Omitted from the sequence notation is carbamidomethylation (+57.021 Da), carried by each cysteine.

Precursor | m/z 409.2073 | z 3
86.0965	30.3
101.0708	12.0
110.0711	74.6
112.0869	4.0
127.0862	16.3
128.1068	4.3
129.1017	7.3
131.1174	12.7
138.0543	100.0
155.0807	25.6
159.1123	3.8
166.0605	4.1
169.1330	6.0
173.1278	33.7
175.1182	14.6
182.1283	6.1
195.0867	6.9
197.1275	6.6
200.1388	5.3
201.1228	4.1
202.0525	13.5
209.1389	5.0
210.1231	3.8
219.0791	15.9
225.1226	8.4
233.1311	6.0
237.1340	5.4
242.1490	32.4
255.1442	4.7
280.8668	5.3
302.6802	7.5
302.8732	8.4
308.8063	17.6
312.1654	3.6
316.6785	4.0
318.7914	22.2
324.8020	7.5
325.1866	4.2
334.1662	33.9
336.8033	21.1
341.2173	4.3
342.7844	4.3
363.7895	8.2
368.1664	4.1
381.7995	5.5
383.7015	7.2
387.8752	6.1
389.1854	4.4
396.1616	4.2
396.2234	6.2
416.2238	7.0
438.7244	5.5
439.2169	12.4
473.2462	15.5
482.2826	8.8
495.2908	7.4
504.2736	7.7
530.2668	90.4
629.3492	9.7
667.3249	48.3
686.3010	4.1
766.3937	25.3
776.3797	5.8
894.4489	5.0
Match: AM[+15.9949]LQVHGGSGPR (high, 99%)
Modified residues: oxidation on M2; Theoretical neutral mass: 1224.6033 Da; Intensity explained: 57%; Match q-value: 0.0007; From protein: Basement membrane-specific heparan sulfate proteoglycan core protein (Hspg2, Q05793); Location: 1945-1956; Neutral mass: 1224.600 Da; Order not shown by the fragments: A1-M2, S9-P11
Explained peaks: 86.0965 L/I immonium | 101.0708 Q immonium | 110.0711 H immonium | 112.0869 R-NH3 immonium | 155.0807 b2-CH4SO | 175.1182 y1 | 195.0867 HG internal | 209.1389 VH-CO internal | 219.0791 b2 | 237.1340 VH internal | 242.1490 LQ internal | 255.1442 y2-NH3 | 312.1654 y3-NH3 | 334.1662 y7++ | 341.2173 LQV internal | 383.7015 y8++ | 387.8752 prec-CH4SO+++ | 389.1854 M[+15.9949]LQ internal | 396.2234 b4-CH4SO | 416.2238 y4 | 438.7244 y9-H2O++ | 439.2169 y9-NH3++ | 473.2462 y5 | 495.2908 b5-CH4SO | 504.2736 y10++ | 530.2668 y6 | 667.3249 y7 | 766.3937 y8 | 894.4489 y9

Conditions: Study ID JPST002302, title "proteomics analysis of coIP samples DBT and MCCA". Source species: Mus musculus. The sample: genotype: wild type; treatment: IgG control pull-down. The enzyme used for digestion was trypsin. Setup: Q Exactive, HCD.